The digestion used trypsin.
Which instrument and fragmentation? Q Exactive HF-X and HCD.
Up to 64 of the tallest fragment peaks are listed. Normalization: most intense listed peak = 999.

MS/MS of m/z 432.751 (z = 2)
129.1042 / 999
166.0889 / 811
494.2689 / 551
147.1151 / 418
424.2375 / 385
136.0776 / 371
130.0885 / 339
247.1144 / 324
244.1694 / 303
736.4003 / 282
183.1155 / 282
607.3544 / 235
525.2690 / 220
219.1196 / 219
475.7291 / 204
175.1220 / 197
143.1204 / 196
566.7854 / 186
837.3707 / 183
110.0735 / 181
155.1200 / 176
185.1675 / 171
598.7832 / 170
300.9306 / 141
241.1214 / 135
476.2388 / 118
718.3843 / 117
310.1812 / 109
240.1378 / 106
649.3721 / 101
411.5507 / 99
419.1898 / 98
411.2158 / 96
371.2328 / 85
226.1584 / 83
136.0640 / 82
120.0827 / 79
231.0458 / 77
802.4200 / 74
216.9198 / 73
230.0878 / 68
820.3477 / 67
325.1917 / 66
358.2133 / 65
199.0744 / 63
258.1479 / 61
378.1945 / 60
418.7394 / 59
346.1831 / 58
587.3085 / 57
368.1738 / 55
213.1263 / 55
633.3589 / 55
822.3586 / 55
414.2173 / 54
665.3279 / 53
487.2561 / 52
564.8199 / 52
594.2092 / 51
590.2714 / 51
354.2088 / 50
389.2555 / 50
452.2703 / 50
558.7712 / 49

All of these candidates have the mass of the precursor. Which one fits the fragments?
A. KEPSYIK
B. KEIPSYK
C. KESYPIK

Choice B (KEIPSYK).

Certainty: secure
Marked peaks:
y1-H2O	129.1042
y4	494.2689
y1	147.1151
precursor-NH3 2+	424.2375
imm(Y)	136.0776
y1-NH3	130.0885
y6	736.4003
y5	607.3544
b2-NH3	241.1214
b6	718.3843
y2	310.1812
b2-H2O	240.1378
b3	371.2328
b2	258.1479
b3-NH3	354.2088